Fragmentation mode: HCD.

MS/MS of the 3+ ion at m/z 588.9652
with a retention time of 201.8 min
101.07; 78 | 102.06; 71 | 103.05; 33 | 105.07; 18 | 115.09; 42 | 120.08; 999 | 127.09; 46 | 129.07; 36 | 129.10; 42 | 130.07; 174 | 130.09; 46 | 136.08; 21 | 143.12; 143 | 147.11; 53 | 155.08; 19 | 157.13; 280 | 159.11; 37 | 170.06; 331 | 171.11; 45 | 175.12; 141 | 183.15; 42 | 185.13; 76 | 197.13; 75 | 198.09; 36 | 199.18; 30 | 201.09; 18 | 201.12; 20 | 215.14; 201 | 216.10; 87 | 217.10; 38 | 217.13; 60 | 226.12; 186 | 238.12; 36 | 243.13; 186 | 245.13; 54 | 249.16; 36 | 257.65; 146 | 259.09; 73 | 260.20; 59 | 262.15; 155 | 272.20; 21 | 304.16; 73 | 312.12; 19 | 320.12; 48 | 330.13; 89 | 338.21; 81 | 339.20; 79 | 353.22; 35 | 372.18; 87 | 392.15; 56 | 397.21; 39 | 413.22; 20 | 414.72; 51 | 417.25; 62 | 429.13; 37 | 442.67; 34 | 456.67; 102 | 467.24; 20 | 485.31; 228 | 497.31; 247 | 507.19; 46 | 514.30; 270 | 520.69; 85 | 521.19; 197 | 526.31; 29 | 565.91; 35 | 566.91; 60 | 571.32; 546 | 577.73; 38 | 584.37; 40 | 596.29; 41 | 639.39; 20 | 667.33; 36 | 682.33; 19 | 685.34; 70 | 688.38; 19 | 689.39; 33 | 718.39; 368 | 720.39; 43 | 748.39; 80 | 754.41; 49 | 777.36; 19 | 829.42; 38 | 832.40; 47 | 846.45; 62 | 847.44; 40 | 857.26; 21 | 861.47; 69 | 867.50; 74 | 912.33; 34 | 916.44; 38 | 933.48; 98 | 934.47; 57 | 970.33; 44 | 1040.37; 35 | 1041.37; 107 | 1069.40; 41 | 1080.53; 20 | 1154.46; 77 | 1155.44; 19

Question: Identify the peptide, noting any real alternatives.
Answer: ELLEEAFSQFGPIER (near certain, 99%)

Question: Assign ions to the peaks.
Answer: y1 175.12 | y2 304.16 | y3 417.25 | y4 514.30 | y4++ 257.65 | y5 571.32 | y6 718.39 | y7 846.45 | y8 933.48 | y8++ 467.24 | b2 243.13 | b6 685.34 | b7 832.40 | y7-NH3 829.42 | y7-H2O++ 414.72 | b3-H2O 338.21 | b5-H2O 596.29 | b6-H2O 667.33 | a1 102.06 | a2 215.14 | int. GP-CO 127.09 | int. GP 155.08 | int. SQ-H2O 198.09 | int. EA 201.09 | int. SQ 216.10 | int. EE 259.09 | int. EEA-H2O 312.12 | int. EEA 330.13 | int. LEE 372.18 | int. GPIE 397.21 | Q immonium 101.07 | F immonium 120.08

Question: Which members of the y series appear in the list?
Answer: y1, y2, y3, y4, y5, y6, y7 and y8.

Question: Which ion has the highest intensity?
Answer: The ion observed at m/z 120.08 is F immonium. It represents the immonium ion of phenylalanine.

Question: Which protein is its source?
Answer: Splicing factor, proline- and glutamine-rich (SFPQ, P23246), residues 385 to 399.

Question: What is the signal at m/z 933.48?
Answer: At m/z 933.48: y8, corresponding to the last 8 residues (SQFGPIER), charge 1+.